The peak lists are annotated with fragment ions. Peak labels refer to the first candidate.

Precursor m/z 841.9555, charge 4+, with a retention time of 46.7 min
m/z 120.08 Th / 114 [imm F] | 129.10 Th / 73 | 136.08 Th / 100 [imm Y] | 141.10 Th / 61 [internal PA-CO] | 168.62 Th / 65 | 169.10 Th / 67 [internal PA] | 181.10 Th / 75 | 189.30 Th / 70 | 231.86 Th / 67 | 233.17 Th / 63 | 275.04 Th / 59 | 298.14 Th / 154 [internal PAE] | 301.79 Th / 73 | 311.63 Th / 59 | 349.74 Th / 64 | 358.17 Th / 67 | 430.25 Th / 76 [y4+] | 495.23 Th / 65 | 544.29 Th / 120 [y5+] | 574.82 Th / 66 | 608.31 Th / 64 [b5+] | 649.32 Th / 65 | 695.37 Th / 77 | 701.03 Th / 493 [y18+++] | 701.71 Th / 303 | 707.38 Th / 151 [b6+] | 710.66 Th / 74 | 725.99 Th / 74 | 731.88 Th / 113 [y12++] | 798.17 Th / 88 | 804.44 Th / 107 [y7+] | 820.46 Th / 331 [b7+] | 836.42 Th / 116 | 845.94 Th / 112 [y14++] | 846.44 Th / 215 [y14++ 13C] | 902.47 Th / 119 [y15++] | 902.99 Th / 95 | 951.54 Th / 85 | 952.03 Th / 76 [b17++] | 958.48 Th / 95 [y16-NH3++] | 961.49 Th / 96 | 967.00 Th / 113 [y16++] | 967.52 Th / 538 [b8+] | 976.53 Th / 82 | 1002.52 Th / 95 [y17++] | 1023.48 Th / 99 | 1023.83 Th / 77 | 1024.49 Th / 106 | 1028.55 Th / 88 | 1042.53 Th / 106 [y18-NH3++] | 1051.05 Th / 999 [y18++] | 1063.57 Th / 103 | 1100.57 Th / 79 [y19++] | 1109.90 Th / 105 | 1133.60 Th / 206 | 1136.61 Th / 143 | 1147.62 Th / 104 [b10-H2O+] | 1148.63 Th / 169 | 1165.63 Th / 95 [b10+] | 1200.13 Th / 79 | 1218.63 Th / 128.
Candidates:
  DLLEHVIFPTVPAELLDEHTKYFINPTGR, probability 99%
Modified residues: none; Monoisotopic mass: 3363.7503 Da; Error: +12.6 ppm; Explained intensity: 59%; Precursor neutral mass: 3363.793 Da; Order taken from the database: D1-H5, P9-T10, L16-D17, E18-Y22, F23-I24, P26-R29

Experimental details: In terms of species, the sample is from Acididesulfobacillus acetoxydans. Sample conditions: strain: DSM 29876; material: cells; medium: anoxic basal medium with glycerol and yeast extract; time: mid-exponential phase; treatment: sulfate as electron acceptor (20 mM sulfate). Peptides were generated by digestion with trypsin. Data were collected with HCD fragmentation on Orbitrap Exploris 480.